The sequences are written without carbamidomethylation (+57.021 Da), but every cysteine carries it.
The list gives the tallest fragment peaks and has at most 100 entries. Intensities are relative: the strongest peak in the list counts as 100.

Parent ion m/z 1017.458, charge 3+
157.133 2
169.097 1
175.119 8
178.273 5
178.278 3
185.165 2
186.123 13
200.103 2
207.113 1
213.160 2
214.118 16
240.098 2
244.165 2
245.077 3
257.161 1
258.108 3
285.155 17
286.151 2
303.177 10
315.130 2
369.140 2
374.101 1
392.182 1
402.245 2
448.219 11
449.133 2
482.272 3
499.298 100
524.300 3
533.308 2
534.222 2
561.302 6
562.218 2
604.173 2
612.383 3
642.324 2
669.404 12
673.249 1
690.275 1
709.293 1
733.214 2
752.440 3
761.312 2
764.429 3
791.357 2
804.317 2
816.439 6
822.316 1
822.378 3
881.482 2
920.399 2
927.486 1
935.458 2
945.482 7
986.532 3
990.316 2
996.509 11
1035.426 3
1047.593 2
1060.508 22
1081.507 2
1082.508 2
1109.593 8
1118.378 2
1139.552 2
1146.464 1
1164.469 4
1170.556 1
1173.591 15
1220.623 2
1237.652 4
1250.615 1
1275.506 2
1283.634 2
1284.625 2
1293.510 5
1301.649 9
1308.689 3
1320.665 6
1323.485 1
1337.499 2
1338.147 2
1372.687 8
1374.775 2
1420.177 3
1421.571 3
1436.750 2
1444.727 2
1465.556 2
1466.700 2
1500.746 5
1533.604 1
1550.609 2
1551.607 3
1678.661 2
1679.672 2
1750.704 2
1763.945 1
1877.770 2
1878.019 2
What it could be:
1. NVAYIDDEDEEQEGAAQLDEM[+15.9949]GLPVQR	secure
Monoisotopic mass: 3049.3459 Da; Explained intensity: 79%; Order not fixed by the main ion series: N1-V2, G14-A15
Fragment annotation: y4 at 499.298, y9 at 1060.508, b3 at 285.155, b2 at 214.118, y10 at 1173.591, a2 at 186.123, y6 at 669.404, b4 at 448.219, y9-CH4SO at 996.509, y2 at 303.177, y11 at 1301.649, y12 at 1372.687, y1 at 175.119, y10-CH4SO at 1109.593, y8 at 945.482, y7 at 816.439, b5 at 561.302, b11 at 1293.510, y14 at 1500.746, b10 at 1164.469, y11-CH4SO at 1237.652, b9 at 1035.426, y4-NH3 at 482.272, y12-CH4SO at 1308.689, internal EQ at 258.108, b12 at 1421.571, y5 at 612.383, b13 M+1 at 1551.607, y7-CH4SO at 752.440, internal DE at 245.077, internal AQ at 200.103, y14-CH4SO at 1436.750, b15 M+1 at 1679.672, b13 at 1550.609, y8-CH4SO at 881.482, internal QEG at 315.130, internal DEM[+15.9949]G at 449.133, y11-NH3 at 1284.625, b8 at 920.399, a5 at 533.308, y11-H2O at 1283.634, b7 at 791.357, b11-H2O at 1275.506, b17 at 1877.770, y2-NH3 at 286.151, b15 at 1678.661, y11-H2O^2 at 642.324, internal EQ-H2O at 240.098, y3 at 402.245, a3 at 257.161, internal YID at 392.182, b10-H2O at 1146.464

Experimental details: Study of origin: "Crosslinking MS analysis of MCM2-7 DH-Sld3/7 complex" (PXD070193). The biological source of the sample is Saccharomyces cerevisiae. The digest was prepared with trypsin. Mass spectrometer: Orbitrap Fusion Lumos.